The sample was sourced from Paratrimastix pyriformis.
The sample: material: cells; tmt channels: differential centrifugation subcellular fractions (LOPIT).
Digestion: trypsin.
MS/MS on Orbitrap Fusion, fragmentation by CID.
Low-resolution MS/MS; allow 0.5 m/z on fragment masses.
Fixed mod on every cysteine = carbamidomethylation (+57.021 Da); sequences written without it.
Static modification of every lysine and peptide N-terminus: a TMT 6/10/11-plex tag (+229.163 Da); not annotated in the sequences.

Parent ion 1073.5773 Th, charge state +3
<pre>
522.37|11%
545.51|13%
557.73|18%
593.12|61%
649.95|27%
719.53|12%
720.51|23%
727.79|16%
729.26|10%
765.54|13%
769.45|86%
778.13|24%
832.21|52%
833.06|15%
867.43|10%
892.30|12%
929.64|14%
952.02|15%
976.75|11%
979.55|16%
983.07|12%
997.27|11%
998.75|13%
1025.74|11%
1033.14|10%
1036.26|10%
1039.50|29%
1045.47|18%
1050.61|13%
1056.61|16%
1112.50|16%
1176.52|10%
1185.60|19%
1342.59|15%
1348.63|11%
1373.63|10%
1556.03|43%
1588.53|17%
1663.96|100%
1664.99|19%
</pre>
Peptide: ASPMENALAAIGTVPLPGWVN[Deamidated]GLAISPDAR - outside chance, 25% or none of these - favoured, 75%
Measured neutral mass: 3217.710 Da
Peaks accounted for:
y5	545.51
y14++	727.79
y16	1663.96
y16++	832.21
b10	1185.60
b14	1556.03
b8-H2O	1025.74
y7 or b13++	729.26
y16 M+1	1664.99